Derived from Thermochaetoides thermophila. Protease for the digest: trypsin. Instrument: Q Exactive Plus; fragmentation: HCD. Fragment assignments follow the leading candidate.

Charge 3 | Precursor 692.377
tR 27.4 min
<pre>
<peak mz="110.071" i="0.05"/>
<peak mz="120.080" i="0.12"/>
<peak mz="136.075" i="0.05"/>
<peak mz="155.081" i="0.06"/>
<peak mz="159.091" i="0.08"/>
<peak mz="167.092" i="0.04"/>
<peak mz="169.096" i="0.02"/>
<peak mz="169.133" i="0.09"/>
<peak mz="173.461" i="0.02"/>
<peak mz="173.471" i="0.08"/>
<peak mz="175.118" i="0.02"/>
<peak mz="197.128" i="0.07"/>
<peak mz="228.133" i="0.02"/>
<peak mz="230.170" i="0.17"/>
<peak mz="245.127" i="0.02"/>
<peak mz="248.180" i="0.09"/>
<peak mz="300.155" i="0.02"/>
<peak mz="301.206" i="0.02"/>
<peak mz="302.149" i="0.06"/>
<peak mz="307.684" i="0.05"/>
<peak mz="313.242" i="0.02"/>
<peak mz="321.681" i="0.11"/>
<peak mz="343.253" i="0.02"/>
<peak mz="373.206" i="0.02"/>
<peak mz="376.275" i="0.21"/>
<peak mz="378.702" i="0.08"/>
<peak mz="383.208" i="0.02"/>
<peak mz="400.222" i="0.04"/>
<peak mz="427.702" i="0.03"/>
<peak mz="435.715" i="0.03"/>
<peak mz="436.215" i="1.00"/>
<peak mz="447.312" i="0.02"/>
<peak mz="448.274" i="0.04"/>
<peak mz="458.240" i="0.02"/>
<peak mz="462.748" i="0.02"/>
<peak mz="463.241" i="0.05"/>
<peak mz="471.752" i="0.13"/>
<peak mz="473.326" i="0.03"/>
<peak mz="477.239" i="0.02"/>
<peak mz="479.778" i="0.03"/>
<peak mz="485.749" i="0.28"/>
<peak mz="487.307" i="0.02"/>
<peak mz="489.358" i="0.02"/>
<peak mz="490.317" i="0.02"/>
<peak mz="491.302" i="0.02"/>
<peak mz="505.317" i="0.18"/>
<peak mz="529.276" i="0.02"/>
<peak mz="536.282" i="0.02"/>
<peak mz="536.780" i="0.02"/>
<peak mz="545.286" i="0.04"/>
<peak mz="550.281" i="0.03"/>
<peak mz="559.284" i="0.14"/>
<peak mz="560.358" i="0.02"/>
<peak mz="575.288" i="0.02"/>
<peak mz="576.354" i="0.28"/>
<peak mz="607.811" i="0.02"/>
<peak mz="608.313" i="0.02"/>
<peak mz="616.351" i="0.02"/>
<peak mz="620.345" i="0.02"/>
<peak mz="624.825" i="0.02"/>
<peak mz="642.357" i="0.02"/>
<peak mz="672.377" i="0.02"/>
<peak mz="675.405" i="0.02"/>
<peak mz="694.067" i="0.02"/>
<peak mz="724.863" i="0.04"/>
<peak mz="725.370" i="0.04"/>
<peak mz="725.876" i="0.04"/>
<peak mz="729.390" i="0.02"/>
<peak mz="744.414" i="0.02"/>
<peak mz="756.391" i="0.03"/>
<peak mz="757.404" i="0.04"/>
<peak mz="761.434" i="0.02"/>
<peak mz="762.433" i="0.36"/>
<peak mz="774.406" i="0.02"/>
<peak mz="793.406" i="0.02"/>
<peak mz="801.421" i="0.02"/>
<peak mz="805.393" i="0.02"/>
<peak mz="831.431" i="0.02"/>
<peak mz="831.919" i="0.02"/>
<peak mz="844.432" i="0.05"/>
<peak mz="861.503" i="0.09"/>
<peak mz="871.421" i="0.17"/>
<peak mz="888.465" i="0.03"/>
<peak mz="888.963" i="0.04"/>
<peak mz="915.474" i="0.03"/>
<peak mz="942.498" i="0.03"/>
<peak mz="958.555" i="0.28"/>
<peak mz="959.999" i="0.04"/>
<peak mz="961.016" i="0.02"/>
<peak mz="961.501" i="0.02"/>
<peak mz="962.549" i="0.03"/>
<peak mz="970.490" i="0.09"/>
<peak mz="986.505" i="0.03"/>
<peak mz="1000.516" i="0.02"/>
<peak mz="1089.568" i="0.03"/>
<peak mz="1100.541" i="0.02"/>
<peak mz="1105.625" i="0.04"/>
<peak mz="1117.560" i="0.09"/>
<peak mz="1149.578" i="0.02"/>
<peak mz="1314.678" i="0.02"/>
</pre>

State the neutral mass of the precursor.
2074.109 Da = 3 × (m/z − 1.00728).

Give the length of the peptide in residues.
Number of residues: 13.

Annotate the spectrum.
- imm(H), 110.07
- imm(F), 120.08
- imm(W), 159.09
- int(PV-CO), 169.13
- int(PV), 197.13
- tag ion, 230.17
- int(FP), 245.13
- b1, 301.21
- b3(2+), 321.68
- y4-NH3(2+), 373.21
- y1, 376.28
- b4(2+), 378.70
- int(PVW), 383.21
- b5-NH3(2+), 427.70
- b5(2+), 436.22
- b2, 448.27
- b6-NH3(2+), 477.24
- y6(2+), 479.78
- b6(2+), 485.75
- y2-H2O, 487.31
- y2, 505.32
- b7-H2O(2+), 550.28
- b7(2+), 559.28
- y3, 576.35
- b8(2+), 607.81
- b8(2+) iso1, 608.31
- b3, 642.36
- b4, 756.39
- y4, 762.43
- y5, 861.50
- b5, 871.42
- a6, 942.50
- y6, 958.56
- b6, 970.49
- a7, 1089.57
- b7-NH3, 1100.54
- y7, 1105.63
- b7, 1117.56

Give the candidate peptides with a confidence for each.
(+229.16)-AFH(+57.02)NDVFPVWAEK(+229.16) [0.90]